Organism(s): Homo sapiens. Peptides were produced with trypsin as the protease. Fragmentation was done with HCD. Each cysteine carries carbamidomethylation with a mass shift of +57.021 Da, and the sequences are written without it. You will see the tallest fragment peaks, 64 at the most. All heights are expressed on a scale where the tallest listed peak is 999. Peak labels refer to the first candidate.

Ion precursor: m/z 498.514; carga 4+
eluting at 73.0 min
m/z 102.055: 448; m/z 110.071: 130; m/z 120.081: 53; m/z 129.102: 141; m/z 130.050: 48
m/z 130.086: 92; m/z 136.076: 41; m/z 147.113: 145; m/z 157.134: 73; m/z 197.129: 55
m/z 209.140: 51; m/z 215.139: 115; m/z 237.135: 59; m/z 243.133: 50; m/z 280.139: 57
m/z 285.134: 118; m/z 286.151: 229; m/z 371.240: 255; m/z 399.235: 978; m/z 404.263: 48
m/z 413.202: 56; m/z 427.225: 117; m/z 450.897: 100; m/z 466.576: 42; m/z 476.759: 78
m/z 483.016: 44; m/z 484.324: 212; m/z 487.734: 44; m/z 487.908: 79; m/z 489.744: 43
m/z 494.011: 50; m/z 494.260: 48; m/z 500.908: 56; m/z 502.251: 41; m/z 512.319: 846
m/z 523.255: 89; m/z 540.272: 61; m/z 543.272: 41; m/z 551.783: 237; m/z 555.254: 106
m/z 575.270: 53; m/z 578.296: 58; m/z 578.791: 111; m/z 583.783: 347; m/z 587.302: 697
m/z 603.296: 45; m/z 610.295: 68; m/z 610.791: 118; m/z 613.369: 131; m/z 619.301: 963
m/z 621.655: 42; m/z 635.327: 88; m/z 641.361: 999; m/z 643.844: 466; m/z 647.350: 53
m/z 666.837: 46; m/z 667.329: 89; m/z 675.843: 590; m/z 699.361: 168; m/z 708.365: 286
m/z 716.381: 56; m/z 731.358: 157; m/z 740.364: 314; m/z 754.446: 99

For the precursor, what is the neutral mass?
Mass (neutral) 1990.027 Da, computed as (m/z − 1.00728) × 4.

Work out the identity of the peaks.
- y1 +K, 147.113
- y3 +RT, 404.263
- y5 +NE, 647.350
- y8++ +RM(+15.99)E, 540.272
- y9++ +S, 583.783
- y10++ +A, 619.301
- y10+++, 413.202
- y11++ +L, 675.843
- y11+++, 450.897
- y12++ +E, 740.364
- y14++++ +LL, 427.225
- b2 +RE, 286.151
- b3 +L, 399.235
- b4 +L, 512.319
- b5 +E, 641.361
- b6 +L, 754.446
- y1-H2O, 129.102
- y1-NH3, 130.086
- y9-CH4SO++, 551.783
- y9-NH3++, 575.270
- y10-CH4SO++, 587.302
- y10-H2O++, 610.295
- y10-NH3++, 610.791
- y11-CH4SO++, 643.844
- y11-H2O++, 666.837
- y11-NH3++, 667.329
- y12-CH4SO++, 708.365
- y12-H2O++, 731.358
- a3, 371.240
- a4, 484.324
- a5, 613.369
- p-H2O++++, 494.011
- p-NH3++++, 494.260
- int. EL-CO, 215.139
- int. EL, 243.133
- imm. E, 102.055

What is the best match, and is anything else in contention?
RELLELASRM(+15.99)ENERTK
Confidence in the match: 0.99